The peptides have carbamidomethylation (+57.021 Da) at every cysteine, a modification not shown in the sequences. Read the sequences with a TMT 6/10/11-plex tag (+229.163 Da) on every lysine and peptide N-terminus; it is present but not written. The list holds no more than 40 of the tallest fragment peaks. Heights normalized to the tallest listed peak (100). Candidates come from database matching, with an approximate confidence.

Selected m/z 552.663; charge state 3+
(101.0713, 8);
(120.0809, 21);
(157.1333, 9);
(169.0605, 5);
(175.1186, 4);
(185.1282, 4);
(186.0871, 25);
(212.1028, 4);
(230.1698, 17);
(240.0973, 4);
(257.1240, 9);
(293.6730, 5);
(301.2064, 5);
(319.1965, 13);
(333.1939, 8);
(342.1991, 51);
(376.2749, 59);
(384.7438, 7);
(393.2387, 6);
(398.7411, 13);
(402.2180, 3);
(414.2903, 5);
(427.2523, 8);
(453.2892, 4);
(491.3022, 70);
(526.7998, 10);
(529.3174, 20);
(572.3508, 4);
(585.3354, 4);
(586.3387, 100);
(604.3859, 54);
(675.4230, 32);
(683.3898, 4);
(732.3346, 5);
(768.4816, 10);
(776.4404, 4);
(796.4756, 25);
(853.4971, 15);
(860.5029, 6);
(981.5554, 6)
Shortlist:
1. ALDGPLGQALDK (prob. 99%)
Elemental formula: C68[13C]8H128N16[15N]2O22
Bonds covered: 11 of 11
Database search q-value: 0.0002
Observed mass: 1654.967 Da
Order not fixed by the main ion series: none
Peaks accounted for:
(101.0713, 8) immonium Q;
(120.0809, 21) none;
(157.1333, 9) int(AL-CO);
(169.0605, 5) none;
(175.1186, 4) none;
(185.1282, 4) int(AL);
(186.0871, 25) int(GQ);
(212.1028, 4) none;
(230.1698, 17) intact tag;
(240.0973, 4) none;
(257.1240, 9) int(GQA);
(293.6730, 5) none;
(301.2064, 5) b1;
(319.1965, 13) none;
(333.1939, 8) none;
(342.1991, 51) none;
(376.2749, 59) y1;
(384.7438, 7) none;
(393.2387, 6) y5-H2O^2+;
(398.7411, 13) none;
(402.2180, 3) none;
(414.2903, 5) b2;
(427.2523, 8) none;
(453.2892, 4) none;
(491.3022, 70) y2;
(526.7998, 10) none;
(529.3174, 20) b3;
(572.3508, 4) none;
(585.3354, 4) none;
(586.3387, 100) b4;
(604.3859, 54) y3;
(675.4230, 32) y4;
(683.3898, 4) b5;
(732.3346, 5) none;
(768.4816, 10) a6;
(776.4404, 4) none;
(796.4756, 25) b6;
(853.4971, 15) b7;
(860.5029, 6) y6;
(981.5554, 6) b8

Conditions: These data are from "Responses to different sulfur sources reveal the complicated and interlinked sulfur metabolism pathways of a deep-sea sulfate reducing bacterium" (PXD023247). The sample was obtained from Oceanidesulfovibrio marinus. The sample: run type: fraction series; strain: CS1; material: cells. The digestion used trypsin. Fragmentation by HCD; spectra measured on Q Exactive Plus.